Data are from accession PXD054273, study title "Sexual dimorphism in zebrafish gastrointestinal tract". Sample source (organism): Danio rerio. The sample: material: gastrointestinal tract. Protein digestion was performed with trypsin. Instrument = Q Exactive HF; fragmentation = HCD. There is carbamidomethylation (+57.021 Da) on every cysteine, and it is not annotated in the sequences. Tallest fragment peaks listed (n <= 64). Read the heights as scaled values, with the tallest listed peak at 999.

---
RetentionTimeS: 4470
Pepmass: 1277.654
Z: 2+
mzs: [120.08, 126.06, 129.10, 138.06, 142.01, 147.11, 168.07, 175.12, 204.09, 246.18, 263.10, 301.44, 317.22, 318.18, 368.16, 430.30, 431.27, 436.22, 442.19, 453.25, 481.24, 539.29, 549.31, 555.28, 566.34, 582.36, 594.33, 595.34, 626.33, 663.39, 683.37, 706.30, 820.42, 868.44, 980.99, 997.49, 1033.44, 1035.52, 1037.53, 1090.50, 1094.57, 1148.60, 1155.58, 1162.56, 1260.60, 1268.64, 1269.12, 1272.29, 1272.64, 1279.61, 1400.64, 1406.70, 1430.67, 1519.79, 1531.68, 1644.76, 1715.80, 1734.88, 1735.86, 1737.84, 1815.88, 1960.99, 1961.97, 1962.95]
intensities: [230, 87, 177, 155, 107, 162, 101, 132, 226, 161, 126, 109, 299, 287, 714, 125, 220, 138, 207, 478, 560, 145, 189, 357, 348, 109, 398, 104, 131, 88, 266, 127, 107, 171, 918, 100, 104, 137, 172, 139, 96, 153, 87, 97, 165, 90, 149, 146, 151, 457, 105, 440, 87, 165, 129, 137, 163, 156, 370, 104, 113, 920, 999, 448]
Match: YGFLLPESQIKPTCEETMLAVK
Probability correct: 99%
Not ruled out: none in contention
Formula: C115H184N26O35S2; Intensity explained: 57%; Bonds covered: 11 of 21; Observed mass: 2553.293 Da
Explained peaks: imm. F 120.08 | y1-H2O 129.10 | y1 147.11 | y2 246.18 | y3 317.22 | int(GFL) 318.18 | b3 368.16 | y4 430.30 | int(GFLL) 431.27 | int(PESQ) 442.19 | a4 453.25 | b4 481.24 | int(PESQI) 555.28 | a5 566.34 | b5 594.33 | int(PESQIK) 683.37 | b7 820.42 | y17(2+) 980.99 | b17(2+) 997.49 | b9 1035.52 | y18(2+) 1037.53 | b10 1148.60 | y11-H2O 1260.60 | prec-H2O(2+) 1268.64 | y12 1406.70 | y13 1519.79 | y15 1734.88 | y17 1960.99